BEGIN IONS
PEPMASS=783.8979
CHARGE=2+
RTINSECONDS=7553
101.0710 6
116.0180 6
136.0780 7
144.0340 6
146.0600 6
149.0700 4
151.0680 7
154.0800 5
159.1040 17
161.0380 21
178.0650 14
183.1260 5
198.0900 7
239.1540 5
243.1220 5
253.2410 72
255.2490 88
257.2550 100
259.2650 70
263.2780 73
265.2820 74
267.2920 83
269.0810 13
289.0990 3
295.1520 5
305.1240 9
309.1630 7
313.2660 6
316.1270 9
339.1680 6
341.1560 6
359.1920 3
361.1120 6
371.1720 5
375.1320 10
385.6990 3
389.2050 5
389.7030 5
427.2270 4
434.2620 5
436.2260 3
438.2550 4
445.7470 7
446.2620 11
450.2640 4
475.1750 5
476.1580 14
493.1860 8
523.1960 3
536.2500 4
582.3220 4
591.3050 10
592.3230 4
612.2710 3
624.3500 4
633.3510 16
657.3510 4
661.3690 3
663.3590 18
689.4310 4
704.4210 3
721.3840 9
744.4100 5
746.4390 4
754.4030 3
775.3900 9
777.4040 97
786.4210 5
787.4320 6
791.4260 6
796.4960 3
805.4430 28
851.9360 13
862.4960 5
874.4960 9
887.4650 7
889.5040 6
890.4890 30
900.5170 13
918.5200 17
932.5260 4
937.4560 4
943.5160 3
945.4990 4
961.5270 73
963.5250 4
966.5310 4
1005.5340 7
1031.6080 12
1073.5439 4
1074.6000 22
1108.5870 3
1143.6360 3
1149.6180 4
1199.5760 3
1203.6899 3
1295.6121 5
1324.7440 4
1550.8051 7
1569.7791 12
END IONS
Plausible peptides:
  [TMTpro]-ETGANLAIC[Carbamidomethyl]QW [99%]
PTMs: a TMTpro tag on the N-terminus and carbamidomethylation on C9
Theoretical neutral mass: 1565.7833 Da
Precursor error: -1.3 ppm
Bonds covered: 7 of 10
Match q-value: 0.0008
Precursor neutral mass: 1565.781 Da
Peptide ends: one end was not made by the enzyme
Stretches of unproven order: T2-G3, C9-W11
Assigned peaks:
| m/z | ion |
|---|---|
| 493.19 | y(3) |
| 434.26 | b(1) |
| 592.32 | b(3) |
| 663.36 | b(4) |
| 777.40 | b(5) |
| 890.49 | b(6) |
| 961.53 | b(7) |
| 1074.60 | b(8) |
| 316.13 | y(2)-NH3 |
| 475.18 | y(3)-H2O |
| 476.16 | y(3)-NH3 |
| 943.52 | b(7)-H2O |
| 862.50 | a(6) |
| 775.39 | prec-NH3^2 |
| 101.07 | Q immonium |

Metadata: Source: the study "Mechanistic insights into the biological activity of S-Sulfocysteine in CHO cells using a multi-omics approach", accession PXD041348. The biological source of the sample is Cricetulus griseus. Recorded for this sample: run type: fraction series; strain: CHO-K1 GS; material: cells; extract: tryptic peptides, high pH reversed-phase fraction; fraction: fraction 2. Protease: trypsin. Instrument = timsTOF Pro.